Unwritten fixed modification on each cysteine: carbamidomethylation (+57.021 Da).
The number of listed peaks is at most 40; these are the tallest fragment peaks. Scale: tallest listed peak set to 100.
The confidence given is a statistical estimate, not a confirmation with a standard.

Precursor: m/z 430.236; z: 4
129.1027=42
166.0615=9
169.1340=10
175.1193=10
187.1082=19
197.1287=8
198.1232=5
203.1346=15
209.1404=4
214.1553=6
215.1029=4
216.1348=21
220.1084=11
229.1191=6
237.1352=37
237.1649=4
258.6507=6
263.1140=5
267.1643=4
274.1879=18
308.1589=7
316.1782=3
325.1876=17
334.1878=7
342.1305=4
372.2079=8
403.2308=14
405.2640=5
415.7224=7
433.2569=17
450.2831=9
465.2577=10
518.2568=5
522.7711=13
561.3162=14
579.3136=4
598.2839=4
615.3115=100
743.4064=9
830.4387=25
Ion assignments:
175.1193 y1
274.1879 y2
403.2308 y3
518.2568 y4
615.3115 y5
308.1589 y5²⁺
743.4064 y6
372.2079 y6²⁺
830.4387 y7
415.7224 y7²⁺
465.2577 y8²⁺
522.7711 y9²⁺
579.3136 y10²⁺
237.1352 b2
334.1878 b3
433.2569 b4
561.3162 b5
598.2839 y5-NH3
316.1782 b3-H2O
209.1404 a2
405.2640 a4
169.1340 internal PV-CO
187.1082 internal VS
197.1287 internal PV
198.1232 internal SK-H2O
215.1029 internal DV
216.1348 internal SK
229.1191 internal LD
325.1876 internal PVQ
342.1305 internal PDE
Best match: VHPVQLDVSKPDEVR (almost certain)
Modifications: none | Formula: C75H124N22O24 | Matched intensity: 79% | Backbone bonds with an ion: 13 of 14 | Organism: Gibberella zeae | Order not fixed by the main ion series: V1-H2

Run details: Source species: Fusarium graminearum. The sample: extract: stress granule-enriched fraction. Protease: trypsin. Data were collected on Q Exactive.